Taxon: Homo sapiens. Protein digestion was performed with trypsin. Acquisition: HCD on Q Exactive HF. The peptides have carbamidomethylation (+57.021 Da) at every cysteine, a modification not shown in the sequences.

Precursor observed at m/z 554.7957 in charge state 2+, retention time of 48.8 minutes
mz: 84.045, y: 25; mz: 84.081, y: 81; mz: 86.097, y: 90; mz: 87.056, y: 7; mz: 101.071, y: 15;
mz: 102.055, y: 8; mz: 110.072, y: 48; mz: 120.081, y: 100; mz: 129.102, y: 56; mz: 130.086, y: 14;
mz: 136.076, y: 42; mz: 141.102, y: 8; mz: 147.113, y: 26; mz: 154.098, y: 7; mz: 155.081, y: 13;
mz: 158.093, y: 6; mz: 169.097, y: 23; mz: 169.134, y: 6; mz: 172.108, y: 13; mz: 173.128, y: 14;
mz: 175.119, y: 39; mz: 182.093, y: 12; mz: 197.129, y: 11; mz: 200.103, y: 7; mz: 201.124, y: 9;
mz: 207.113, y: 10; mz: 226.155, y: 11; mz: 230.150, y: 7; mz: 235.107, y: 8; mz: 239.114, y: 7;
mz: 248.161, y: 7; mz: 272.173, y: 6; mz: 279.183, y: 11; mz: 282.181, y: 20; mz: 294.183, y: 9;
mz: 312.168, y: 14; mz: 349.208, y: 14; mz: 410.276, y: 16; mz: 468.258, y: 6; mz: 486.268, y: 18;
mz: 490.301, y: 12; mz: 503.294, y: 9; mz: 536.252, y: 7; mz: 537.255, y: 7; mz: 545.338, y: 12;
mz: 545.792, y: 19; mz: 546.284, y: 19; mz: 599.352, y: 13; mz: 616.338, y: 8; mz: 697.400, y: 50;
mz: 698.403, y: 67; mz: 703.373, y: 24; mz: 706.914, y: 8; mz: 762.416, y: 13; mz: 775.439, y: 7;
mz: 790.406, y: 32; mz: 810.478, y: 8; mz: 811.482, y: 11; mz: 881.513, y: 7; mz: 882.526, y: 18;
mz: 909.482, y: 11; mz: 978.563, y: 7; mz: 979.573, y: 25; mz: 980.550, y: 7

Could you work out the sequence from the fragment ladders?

The precursor at m/z 554.7957 with charge 2+ has a neutral mass of 1107.577 Da.

y series, C-terminal end first, starting from the mass of water plus a proton (19.018):
y1 147.113: +128.095 = K
y2 248.161: +101.048 = T
y3 349.208: +101.047 = T
y4 486.268: +137.060 = H
y5 599.352: +113.084 = L/I
y6 762.416: +163.064 = Y
y7 909.482: +147.066 = F
MH+ - last y ion: 199.10 = maybe A + Q; order not shown

From these steps alone: [gap 199.10]FYLHTTK. Leu and Ile weigh the same, so both are written L.

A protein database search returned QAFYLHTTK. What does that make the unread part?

- QA: calculated 199.096, observed 199.10
Whole peptide: calculated 1107.571 Da, measured 1107.577.

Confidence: confident
Assignments:
  147.11 y1+
  248.16 y2+
  349.21 y3+
  486.27 y4+
  599.35 y5+
  762.42 y6+
  909.48 y7+
  200.10 b2+
  129.10 y1-H2O+
  130.09 y1-NH3+
  230.15 y2-H2O+
  468.26 y4-H2O+
  182.09 b2-H2O+
  101.07 a1+
  172.11 a2+
  545.79 precursor-H2O++
  546.28 precursor-NH3++
  84.05 Q-NH3 immonium
  84.08 K-NH3 immonium
  86.10 L/I immonium
  110.07 H immonium
  120.08 F immonium
  136.08 Y immonium